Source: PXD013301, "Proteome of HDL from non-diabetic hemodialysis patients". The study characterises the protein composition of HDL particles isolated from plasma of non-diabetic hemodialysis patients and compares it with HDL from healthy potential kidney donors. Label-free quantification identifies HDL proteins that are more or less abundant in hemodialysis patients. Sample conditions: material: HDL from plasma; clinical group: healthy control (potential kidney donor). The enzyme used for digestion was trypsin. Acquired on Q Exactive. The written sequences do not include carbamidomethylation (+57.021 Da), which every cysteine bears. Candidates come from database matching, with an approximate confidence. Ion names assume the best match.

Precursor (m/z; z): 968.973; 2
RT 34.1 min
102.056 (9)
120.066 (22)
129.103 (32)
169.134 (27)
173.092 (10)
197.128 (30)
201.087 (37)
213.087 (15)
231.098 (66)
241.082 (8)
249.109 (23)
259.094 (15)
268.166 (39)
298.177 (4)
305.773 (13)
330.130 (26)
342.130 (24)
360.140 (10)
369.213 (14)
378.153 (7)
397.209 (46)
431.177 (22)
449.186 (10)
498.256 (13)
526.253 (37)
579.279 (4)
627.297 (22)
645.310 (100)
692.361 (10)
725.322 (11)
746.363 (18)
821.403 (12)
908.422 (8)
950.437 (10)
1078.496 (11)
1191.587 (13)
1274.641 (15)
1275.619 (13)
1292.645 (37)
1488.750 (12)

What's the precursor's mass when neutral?
In daltons, 1935.931, from (m/z − 1.00728) × 2.

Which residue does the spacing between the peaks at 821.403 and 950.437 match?
The spacing of 129.034 matches glutamate (E), whose residue mass is 129.043.

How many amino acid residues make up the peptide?
The peptide has 17 residues.

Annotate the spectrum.
y6	645.310
y2-18	231.098
internal-PVAE	397.209
internal-PVA	268.166
internal-AE	201.087
internal-PVAEE	526.253
b11	1292.645
internal-PV	197.128
internal-PV-28	169.134
internal-AEE	330.130
y2	249.109
y1	120.066
y4-18	431.177
y6-18	627.297
y7	746.363
internal-EE	259.094
b11-18	1274.641
internal-TPVA	369.213
b10	1191.587
b11-17	1275.619
b7	821.403
b13	1488.750
b9	1078.496
internal-AE-28	173.092
b6	692.361
b8	950.437
y3-18	360.140
y4	449.186
y1-18	102.056
internal-EE-18	241.082
y3	378.153
b5	579.279
internal-TPV	298.177

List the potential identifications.
AYKSELEEQLTPVAEET (0.99)

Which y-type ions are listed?
y1, y2, y3, y4, y6 and y7.

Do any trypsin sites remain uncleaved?
The chain stayed uncut after K3, which makes 1.